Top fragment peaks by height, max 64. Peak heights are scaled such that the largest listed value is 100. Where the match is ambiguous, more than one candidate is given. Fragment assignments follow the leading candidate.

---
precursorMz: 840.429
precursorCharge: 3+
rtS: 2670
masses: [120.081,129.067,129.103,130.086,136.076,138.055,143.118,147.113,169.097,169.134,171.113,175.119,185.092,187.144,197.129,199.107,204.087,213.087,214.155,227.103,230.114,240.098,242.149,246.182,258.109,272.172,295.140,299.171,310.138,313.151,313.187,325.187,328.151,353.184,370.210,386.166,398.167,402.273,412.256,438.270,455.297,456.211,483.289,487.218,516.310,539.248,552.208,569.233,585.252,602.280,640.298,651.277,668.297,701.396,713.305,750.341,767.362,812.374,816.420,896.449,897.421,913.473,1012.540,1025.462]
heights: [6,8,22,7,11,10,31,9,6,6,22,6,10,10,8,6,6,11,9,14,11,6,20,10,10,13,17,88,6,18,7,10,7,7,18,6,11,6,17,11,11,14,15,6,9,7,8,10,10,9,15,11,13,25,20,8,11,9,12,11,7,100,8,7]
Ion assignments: 147.11 (y1 +K), 246.18 (y2 +V), 402.27 (y4 +GV), 516.31 (y5 +N), 701.40 (y7 +GQ), 816.42 (y8 +D), 913.47 (y9 +P), 1012.54 (y10 +V), 171.11 (b2 +GI), 299.17 (b3 +Q), 412.26 (b4 +I), 483.29 (b5 +A), 129.10 (y1-H2O), 130.09 (y1-NH3), 896.45 (y9-NH3), 143.12 (a2), 455.30 (a5), 169.10 (AP internal), 169.13 (VP-CO internal), 185.09 (PS internal), 197.13 (VP internal), 199.11 (PE-CO internal), 213.09 (PD internal), 214.16 (IQ-CO internal), 227.10 (PE internal), 230.11 (TQ internal), 240.10 (QE-H2O internal), 242.15 (IQ internal), 258.11 (QE internal), 295.14 (PSQ-H2O internal), 310.14 (PET-H2O internal), 313.15 (PSQ internal), 313.19 (QIA internal), 325.19 (QVP internal), 328.15 (PET internal), 370.21 (NGVV internal), 386.17 (QEQ internal), 398.17 (PDGQ internal), 456.21 (QPET internal), 539.25 (PSQPE internal), 569.23 (PDGQNG internal), 585.25 (PETQE internal), 640.30 (PSQPET internal), 713.31 (PETQEQ internal)
Peptide call: GIQIAPSQPETQEQVPDGQNGVVK (0.99)
PTMs: none; Formula: C107H175N31O39; Calculated monoisotopic mass: 2518.2663 Da; Matched intensity: 79%; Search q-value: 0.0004; Stretches of unproven order: G1-I2, P6-Q14, G18-Q19, G21-V22

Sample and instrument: Experimental condition: material: conidial surface peptides (trypsin shaving); medium: potato dextrose agar. Proteins were digested with trypsin. MS used: Q Exactive HF.